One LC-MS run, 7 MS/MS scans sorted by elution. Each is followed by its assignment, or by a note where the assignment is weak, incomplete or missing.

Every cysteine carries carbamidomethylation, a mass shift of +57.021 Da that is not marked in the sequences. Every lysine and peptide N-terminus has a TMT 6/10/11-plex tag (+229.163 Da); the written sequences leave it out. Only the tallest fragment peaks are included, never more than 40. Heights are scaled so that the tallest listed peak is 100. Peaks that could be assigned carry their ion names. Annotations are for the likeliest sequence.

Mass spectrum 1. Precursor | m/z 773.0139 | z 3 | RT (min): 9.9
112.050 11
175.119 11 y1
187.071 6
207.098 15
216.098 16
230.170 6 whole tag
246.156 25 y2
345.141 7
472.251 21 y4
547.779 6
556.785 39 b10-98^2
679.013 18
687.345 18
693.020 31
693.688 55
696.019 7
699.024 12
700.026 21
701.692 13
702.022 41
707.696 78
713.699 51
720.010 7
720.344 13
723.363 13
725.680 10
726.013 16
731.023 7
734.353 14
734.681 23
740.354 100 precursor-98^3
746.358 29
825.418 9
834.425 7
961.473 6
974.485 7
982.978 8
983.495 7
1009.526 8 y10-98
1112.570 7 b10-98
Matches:
* EGQGGAGRTS(+79.97)PGGRTS(+79.97)PEAR (confidence 50%)
* EGQGGAGRTS(+79.97)PGGRT(+79.97)SPEAR (confidence 5%)
* none of these (confidence 45%)
Positional isomers that this scan does not fully resolve.

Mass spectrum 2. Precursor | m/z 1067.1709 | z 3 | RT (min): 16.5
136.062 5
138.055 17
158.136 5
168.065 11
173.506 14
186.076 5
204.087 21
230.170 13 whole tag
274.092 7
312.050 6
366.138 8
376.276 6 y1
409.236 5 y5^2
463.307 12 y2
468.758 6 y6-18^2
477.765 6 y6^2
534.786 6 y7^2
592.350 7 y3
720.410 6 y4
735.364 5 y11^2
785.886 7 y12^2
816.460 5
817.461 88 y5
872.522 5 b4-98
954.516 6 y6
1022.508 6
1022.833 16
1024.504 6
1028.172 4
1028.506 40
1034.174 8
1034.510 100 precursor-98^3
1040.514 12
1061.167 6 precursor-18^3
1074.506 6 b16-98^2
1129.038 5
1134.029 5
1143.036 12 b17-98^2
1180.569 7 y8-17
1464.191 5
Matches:
* EKSS(+79.97)QESGEETGSQENHPQESK (confidence 40%)
* EKS(+79.97)SQESGEETGSQENHPQESK (confidence 25%)
* EKSSQES(+79.97)GEETGSQENHPQESK (confidence 20%)
Positional isomers that this scan does not fully resolve.
Protein: Secretogranin-1 (CHGB, P05060)

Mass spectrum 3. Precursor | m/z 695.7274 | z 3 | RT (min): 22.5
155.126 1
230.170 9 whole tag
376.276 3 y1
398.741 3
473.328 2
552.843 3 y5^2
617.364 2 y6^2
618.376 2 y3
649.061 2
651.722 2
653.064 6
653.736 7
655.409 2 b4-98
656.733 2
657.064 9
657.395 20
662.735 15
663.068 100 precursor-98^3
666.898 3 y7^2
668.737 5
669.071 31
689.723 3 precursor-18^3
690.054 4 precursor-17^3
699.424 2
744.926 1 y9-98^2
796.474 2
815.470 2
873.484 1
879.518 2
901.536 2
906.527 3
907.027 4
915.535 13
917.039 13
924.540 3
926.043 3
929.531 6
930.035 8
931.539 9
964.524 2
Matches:
* IRS(+79.97)SVEKENQK (confidence 50%)
* IRSS(+79.97)VEKENQK (confidence 45%)
Positional isomers that this scan does not fully resolve.
Protein: Peptidyl-prolyl cis-trans isomerase G (PPIG, Q13427)

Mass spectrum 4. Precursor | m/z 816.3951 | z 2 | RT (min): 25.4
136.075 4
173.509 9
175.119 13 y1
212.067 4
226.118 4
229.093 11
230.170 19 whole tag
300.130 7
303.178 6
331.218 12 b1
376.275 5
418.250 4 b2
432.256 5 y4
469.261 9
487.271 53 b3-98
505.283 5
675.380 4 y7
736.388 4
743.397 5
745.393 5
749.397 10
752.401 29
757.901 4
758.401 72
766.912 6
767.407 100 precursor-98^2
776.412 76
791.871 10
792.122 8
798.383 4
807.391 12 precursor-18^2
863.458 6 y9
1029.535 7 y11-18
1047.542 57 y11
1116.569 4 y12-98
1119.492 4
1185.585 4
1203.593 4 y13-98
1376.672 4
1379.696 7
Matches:
* TSS(+79.97)PSSTGSVSLGR (confidence 90%)
* TSSPS(+79.97)STGSVSLGR (confidence 5%)
Positional isomers that this scan does not fully resolve.
Precursor mass error: -0.6 ppm
Protein: Actin-binding LIM protein 2 (ABLIM2, Q6H8Q1)
Residues the ladder does not order: P4-S5, S6-T7, G8-V10, S11-G13

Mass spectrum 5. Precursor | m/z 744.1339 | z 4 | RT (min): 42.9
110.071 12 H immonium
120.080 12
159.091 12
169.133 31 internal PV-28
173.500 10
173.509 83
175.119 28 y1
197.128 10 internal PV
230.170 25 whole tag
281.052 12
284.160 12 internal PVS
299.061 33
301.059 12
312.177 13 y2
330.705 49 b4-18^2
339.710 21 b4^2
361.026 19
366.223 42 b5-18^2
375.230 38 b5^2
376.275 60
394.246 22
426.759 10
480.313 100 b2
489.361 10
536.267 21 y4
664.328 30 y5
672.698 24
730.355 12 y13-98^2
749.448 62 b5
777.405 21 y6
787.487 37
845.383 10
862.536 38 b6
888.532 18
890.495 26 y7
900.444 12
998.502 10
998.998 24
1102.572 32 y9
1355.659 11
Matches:
* HIPTALPVSGTLSS(+79.97)SNPDLLQSHHR (confidence 30%)
* HIPTALPVSGTLSSS(+79.97)NPDLLQSHHR (confidence 30%)
* HIPTALPVSGTLS(+79.97)SSNPDLLQSHHR (confidence 30%)
* HIPTALPVS(+79.97)GTLSSSNPDLLQSHHR (confidence 5%)
Positional isomers that this scan does not fully resolve.
Protein: Rap guanine nucleotide exchange factor 2 (RAPGEF2, Q9Y4G8)

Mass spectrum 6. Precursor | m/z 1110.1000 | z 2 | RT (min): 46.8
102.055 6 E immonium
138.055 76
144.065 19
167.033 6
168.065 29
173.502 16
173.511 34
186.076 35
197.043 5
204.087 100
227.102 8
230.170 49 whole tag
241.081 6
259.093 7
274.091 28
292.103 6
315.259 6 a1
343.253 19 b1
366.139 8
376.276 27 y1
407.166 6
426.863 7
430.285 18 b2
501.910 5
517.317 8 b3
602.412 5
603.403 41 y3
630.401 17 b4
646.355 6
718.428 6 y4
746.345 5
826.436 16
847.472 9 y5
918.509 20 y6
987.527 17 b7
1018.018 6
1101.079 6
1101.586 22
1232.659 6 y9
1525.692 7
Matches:
* LSSLNQDNSLAEDNLK (confidence 99%)
Precursor mass error: +0.3 ppm
Protein: Thyroid receptor-interacting protein 11 (TRIP11, Q15643)
Residues the ladder does not order: N5-D7, N8-L10, N14-L15

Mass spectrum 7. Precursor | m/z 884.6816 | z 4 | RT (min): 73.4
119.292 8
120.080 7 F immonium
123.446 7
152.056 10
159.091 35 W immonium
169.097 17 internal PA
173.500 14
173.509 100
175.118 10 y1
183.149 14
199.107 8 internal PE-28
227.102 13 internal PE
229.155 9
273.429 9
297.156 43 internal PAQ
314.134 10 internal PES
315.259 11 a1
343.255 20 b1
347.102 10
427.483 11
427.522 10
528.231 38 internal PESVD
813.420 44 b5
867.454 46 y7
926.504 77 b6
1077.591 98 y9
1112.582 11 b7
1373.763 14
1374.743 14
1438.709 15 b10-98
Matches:
* IPEDEIWQS(+79.97)EPESVDVPAQPITTTFLER (confidence 65%)
* IPEDEIWQSEPES(+79.97)VDVPAQPITTTFLER (confidence 25%)
Positional isomers that this scan does not fully resolve.
Protein: Amine oxidase [flavin-containing] B (MAOB, P27338)

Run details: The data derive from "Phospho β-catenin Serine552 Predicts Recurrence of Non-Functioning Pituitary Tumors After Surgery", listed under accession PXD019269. The biological source of the sample is Homo sapiens. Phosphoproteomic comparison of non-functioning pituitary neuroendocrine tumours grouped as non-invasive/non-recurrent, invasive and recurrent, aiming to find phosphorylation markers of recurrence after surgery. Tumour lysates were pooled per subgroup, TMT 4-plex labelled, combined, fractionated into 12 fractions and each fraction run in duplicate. Sample details: material: pituitary tumour tissue; clinical group: non-functioning pituitary tumour; extract: TiO2 phosphopeptide enrichment; tmt channels: non-invasive/non-recurrent (126), invasive (127, 129), recurrent (130); fraction: bRPLC fraction 8. Proteins were digested with trypsin. Acquisition: HCD on LTQ Orbitrap.